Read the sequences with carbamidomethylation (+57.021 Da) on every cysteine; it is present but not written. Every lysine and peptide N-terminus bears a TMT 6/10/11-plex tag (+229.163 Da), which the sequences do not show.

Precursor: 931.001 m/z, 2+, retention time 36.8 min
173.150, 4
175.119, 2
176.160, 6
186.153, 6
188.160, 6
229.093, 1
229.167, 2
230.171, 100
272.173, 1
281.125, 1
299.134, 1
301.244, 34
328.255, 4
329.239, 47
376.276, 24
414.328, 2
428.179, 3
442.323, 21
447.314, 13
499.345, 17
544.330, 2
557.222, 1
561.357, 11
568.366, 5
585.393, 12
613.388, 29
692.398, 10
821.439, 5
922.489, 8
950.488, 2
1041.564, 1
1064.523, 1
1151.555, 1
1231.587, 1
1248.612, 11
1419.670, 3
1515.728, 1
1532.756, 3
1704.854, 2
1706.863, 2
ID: VLGNPSNEEMNAK
Match confidence: almost certain, 99%
Molecular formula: C73[13C]8H135N19[15N]2O26S | Calculated monoisotopic mass: 1859.9817 Da | Intensity explained: 90% | Bonds covered: 12 of 12 | Protein match: Myosin light chain 1/3, skeletal muscle isoform (Myl1, P05977) | Precursor neutral mass: 1859.987 Da
Peak labels: 230.171 = tag ion | 329.239 = b1 | 301.244 = a1 | 613.388 = b4 | 376.276 = y1 | 442.323 = b2 | 499.345 = b3 | 447.314 = y2 | 585.393 = a4 | 1248.612 = y9 | 561.357 = y3 | 692.398 = y4 | 922.489 = p-NH3++ | 821.439 = y5 | 1419.670 = y11 | 1532.756 = y12 | 428.179 = int(PSNE) | 950.488 = y6 | 414.328 = a2 | 544.330 = y3-NH3 | 557.222 = int(PSNEE) | 1064.523 = y7 | 299.134 = int(NPS) | 1231.587 = y9-NH3 | 1515.728 = y12-NH3 | 1151.555 = y8 | 281.125 = int(NPS-H2O)

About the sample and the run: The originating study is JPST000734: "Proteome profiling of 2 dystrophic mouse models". The sample material stems from Mus musculus. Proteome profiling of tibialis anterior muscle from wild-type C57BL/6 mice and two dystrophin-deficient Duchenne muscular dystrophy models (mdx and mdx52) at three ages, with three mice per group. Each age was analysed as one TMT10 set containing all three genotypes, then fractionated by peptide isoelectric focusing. Digestion protease: trypsin. Mass spectrometer Q Exactive, fragmentation HCD.